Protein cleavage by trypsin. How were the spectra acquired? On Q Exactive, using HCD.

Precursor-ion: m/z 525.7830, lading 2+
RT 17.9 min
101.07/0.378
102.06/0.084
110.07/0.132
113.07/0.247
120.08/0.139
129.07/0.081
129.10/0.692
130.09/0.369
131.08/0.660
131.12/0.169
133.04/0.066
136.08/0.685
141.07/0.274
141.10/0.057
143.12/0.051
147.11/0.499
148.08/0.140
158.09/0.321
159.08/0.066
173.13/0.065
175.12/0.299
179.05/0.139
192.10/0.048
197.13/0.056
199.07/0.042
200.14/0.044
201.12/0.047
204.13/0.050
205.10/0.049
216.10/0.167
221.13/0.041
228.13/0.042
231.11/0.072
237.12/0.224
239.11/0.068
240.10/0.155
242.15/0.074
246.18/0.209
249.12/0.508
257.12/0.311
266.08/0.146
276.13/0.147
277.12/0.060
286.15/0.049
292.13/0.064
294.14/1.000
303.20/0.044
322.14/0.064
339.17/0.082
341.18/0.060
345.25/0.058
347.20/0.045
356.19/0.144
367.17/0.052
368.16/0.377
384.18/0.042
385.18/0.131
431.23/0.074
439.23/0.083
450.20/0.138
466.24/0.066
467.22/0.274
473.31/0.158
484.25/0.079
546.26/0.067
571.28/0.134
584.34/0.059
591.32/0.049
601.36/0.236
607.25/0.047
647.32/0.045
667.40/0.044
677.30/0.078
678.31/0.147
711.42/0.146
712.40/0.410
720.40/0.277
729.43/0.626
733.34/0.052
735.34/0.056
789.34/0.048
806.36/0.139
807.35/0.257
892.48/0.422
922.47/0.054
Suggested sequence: (cam)-TYQQQVVK
Estimated confidence: highly likely, 85%
Alternative assignments: none found
Modified residues: carbamidomethylation on the N-terminus | Formula: C46H75N13O15 | Monoisotopic mass: 1049.5506 Da | Precursor error: +0.8 ppm | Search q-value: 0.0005 | Precursor neutral mass: 1049.551 Da | Stretches of unproven order: none
Fragment ions: 101.07 Q immonium; 129.10 y1-H2O; 130.09 y1-NH3; 131.08 a1; 136.08 Y immonium; 147.11 y1; 159.08 b1; 246.18 y2; 294.14 a2; 322.14 b2; 345.25 y3; 356.19 internal QQV; 385.18 internal QQQ; 450.20 b3; 473.31 y4; 484.25 internal QQQV; 584.34 y5-NH3; 601.36 y5; 712.40 y6-NH3; 729.43 y6; 892.48 y7